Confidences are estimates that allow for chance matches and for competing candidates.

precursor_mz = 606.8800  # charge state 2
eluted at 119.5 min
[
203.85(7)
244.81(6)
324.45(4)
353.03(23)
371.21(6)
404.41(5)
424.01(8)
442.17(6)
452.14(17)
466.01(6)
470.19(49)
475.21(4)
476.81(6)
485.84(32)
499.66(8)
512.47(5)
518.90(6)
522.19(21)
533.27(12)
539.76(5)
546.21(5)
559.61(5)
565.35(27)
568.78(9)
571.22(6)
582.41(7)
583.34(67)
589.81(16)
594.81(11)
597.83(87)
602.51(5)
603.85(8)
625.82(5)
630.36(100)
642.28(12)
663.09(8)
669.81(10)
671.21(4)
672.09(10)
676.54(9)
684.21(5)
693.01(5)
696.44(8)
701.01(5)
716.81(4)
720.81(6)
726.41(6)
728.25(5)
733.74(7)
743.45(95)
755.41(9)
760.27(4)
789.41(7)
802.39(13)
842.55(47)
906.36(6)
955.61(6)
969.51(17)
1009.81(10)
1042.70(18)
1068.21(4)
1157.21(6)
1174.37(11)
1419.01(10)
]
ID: AVSLVLPELSGK (near certain)
Elemental formula: C55H97N13O17
Theoretical neutral mass: 1211.7125 Da
Intensity explained: 57%
Bonds covered: 7 of 11
Source protein: Glyceraldehyde-3-phosphate dehydrogenase (gap, A0A975GN32)
Position in protein: 215-226
Protein's organism: Desulfonema magnum
Precursor neutral mass: 1211.745 Da
Residues whose order the peaks leave open: A1-V2, L9-K12
Interpreted peaks: y6 at 630.36, y7 at 743.45, parent-H2O++ at 597.83, b6 at 583.34, b5 at 470.19, y8 at 842.55, b6-H2O at 565.35, y10++ at 522.19, y10 at 1042.70, y5 at 533.27, b4 at 371.21, y7-NH3 at 726.41, y9 at 955.61, y4 at 404.41

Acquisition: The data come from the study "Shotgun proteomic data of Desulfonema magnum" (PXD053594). This sample is of Desulfonema magnum str. Montpellier origin. Experimental condition: material: cells; medium: malate; extract: whole-cell lysate, in-solution tryptic digest (shotgun). The peptides result from digestion with trypsin. The measurements were made on Bruker Daltonics amaZon series. Expect fragment mass errors of up to 0.5 m/z.